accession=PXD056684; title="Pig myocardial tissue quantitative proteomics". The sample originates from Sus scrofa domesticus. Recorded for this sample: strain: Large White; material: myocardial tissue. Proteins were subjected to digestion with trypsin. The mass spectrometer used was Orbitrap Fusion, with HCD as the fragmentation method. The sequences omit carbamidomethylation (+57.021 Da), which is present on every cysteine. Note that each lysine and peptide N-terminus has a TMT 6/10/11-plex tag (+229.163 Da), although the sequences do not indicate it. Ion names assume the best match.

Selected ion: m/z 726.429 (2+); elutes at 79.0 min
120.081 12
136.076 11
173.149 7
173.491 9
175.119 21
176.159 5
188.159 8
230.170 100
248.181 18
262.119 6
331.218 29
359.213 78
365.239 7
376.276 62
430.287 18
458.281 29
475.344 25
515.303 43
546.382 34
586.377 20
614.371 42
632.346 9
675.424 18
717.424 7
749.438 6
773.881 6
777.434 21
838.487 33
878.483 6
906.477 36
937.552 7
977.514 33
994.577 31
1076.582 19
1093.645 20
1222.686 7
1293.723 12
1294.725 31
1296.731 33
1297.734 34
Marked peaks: 230.170 (intact tag) | 359.213 (b(1)+) | 376.276 (y(1)+) | 515.303 (b(3)+) | 614.371 (b(4)+) | 906.477 (b(6)+) | 546.382 (y(3)+) | 977.514 (b(7)+) | 838.487 (y(5)+) | 994.577 (y(7)+) | 458.281 (b(2)+) | 331.218 (a(1)+) | 475.344 (y(2)+) | 777.434 (b(5)+) | 586.377 (a(4)+) | 1093.645 (y(8)+) | 1076.582 (b(8)+) | 430.287 (a(2)+) | 675.424 (y(4)+) | 136.076 (immonium Y) | 717.424 (precursor-H2O++) | 937.552 (y(6)+) | 878.483 (a(6)+) | 749.438 (a(5)+)
Likeliest peptide: EVGVYEAVK (near certain)
Theoretical neutral mass: 1450.8437 Da
Matched intensity: 76%
Bond coverage: 8 of 8
Residues the ladder does not order: none